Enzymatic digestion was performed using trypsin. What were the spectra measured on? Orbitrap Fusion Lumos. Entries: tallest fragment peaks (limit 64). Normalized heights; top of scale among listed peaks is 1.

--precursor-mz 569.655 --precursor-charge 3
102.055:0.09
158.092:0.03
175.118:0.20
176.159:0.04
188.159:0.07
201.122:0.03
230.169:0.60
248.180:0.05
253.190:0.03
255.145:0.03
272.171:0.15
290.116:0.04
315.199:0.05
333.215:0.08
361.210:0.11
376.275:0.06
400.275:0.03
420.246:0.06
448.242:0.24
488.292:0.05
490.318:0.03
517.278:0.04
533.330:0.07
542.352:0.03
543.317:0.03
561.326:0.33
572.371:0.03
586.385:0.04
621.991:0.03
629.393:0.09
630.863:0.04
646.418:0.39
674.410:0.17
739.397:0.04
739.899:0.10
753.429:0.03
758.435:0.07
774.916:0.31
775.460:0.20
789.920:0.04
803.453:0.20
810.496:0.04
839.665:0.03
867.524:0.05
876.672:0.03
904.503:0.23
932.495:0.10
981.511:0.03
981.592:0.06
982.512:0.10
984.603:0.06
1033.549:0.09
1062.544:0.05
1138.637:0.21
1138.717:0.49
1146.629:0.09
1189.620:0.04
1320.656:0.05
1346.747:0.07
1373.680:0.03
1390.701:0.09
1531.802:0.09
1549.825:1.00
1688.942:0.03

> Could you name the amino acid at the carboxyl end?
That is arginine (R).

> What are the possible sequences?
(+229.16)-MSLIEEEGGK(+229.16)R 99%

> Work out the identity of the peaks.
{"102.06": "immonium E", "158.09": "y1-NH3", "175.12": "y1", "201.12": "SL internal", "230.17": "tag ion", "315.20": "y4-NH3 2+", "333.22": "a1", "361.21": "b1", "420.25": "a2", "448.24": "b2", "517.28": "y7 2+", "533.33": "a3", "543.32": "b3-H2O", "561.33": "b3", "572.37": "y3-NH3", "629.39": "y4-NH3", "646.42": "y4", "674.41": "b4", "758.44": "y5-NH3", "775.46": "y5", "803.45": "b5", "904.50": "y6", "932.50": "b6", "1033.55": "y7", "1146.63": "y8", "1346.75": "y10"}

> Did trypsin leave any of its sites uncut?
1 altogether: after K10.

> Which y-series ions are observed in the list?
y1, y4, y5, y6, y7, y8 and y10.

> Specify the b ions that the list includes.
b1, b2, b3, b4, b5 and b6.